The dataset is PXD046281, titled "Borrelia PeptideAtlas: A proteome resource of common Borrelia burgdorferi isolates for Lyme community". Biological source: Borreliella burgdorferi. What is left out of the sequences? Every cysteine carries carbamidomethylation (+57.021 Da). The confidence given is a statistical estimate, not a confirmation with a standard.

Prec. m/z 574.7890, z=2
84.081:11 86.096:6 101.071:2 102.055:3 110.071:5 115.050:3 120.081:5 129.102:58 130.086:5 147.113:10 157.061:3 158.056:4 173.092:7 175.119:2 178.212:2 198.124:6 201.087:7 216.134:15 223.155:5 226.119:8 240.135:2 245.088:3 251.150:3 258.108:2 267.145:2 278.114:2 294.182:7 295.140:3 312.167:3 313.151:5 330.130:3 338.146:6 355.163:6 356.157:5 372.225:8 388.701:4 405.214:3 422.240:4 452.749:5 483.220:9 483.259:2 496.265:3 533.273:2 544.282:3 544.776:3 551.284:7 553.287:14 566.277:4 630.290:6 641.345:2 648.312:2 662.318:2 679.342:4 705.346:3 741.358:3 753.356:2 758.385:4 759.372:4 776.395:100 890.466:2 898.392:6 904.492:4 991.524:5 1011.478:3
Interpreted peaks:
147.113 y1
294.182 y2
422.240 y3
551.284 y4
679.342 y5
776.395 y6
388.701 y6++
904.492 y7
452.749 y7++
991.524 y8
496.265 y8++
157.061 b1
129.102 y1-H2O
130.086 y1-NH3
405.214 y3-NH3
533.273 y4-H2O
662.318 y5-NH3
758.385 y6-H2O
759.372 y6-NH3
355.163 b3-NH3
226.119 b4-H2O++
198.124 SK-H2O internal
216.134 SK internal
258.108 QE internal
483.220 PQEQ internal
483.259 KPQE internal
630.290 PQEQF internal
84.081 Imm-K-NH3
101.071 Imm-Q
102.055 Imm-E
120.081 Imm-F
Sequence: [Acetyl]-NSKPQEQFK selected as M+1 (confidence 0.75); else [Acetyl]-N[Deamidated]SKPQEQFK (confidence 0.15)
The extra dalton could be deamidation or an isotope peak.